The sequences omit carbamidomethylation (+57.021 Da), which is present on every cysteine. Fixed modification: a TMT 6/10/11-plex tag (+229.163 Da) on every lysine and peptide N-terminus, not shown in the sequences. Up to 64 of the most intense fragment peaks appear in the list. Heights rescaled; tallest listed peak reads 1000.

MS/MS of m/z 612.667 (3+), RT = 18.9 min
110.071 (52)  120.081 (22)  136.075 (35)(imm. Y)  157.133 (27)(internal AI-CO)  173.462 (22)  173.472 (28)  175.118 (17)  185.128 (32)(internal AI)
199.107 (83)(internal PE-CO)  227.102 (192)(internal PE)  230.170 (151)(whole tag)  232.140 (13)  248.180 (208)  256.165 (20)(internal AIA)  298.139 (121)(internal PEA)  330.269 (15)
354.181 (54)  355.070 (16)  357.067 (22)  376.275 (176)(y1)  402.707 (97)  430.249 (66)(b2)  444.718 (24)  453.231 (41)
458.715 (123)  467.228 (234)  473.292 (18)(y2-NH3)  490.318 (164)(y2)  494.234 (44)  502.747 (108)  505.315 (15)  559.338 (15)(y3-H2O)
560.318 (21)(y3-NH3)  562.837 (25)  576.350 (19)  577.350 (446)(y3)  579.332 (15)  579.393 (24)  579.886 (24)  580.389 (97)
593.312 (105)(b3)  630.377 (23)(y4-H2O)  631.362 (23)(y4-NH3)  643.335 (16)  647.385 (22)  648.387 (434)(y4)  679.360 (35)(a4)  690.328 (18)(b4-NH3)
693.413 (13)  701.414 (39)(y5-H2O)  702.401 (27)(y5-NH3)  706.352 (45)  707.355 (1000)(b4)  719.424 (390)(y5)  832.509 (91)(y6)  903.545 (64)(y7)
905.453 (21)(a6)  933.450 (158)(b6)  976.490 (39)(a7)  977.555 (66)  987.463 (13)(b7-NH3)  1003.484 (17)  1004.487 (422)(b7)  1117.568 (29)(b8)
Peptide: AEYNPEAIAASNK
Estimated confidence: 99%
Formula: C75[13C]8H132N18[15N]2O26 | Theoretical neutral mass: 1834.9831 Da | Matched intensity: 75% | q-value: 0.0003 | Protein's organism: Chaetomium thermophilum | Observed mass: 1834.979 Da | Order not fixed by the main ion series: A1-E2, P5-E6

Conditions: The sample under study is from Thermochaetoides thermophila. Sample conditions: strain: CGMCC 3.17990; material: mycelium; medium: CCM medium; time: 3 days growth; temperature: 30, 50 and 55 °C mixed in one TMT set; fraction: 13. The protein sample was treated with trypsin for digestion. Tandem mass spectra were obtained on Q Exactive Plus by means of HCD fragmentation.